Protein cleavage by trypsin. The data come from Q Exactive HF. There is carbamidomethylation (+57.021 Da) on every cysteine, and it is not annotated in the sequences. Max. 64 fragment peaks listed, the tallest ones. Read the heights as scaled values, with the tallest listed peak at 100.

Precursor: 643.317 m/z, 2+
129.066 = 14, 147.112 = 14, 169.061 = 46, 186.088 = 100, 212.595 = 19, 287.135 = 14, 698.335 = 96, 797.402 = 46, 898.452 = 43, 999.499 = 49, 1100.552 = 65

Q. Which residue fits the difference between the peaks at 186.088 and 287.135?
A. Observed difference: 101.047. Matching residue: threonine (T). Residue mass: 101.048.

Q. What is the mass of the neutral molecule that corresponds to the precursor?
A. 1284.619 Da, which is the difference m/z − 1.00728 multiplied by 2.

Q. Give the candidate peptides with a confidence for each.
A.
* GQTTTVGTETYK 99%

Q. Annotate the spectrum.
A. 147.112: y1, 169.061: b2-NH3, 186.088: b2, 287.135: b3, 698.335: y6, 797.402: y7, 898.452: y8, 999.499: y9, 1100.552: y10

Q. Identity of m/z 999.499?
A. mz=999.499; ion=y9; description=the last 9 residues (TTVGTETYK), charge 1+

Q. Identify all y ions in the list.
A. y1, y6, y7, y8, y9 and y10.

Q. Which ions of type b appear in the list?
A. b2 and b3.

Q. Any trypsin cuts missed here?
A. Zero.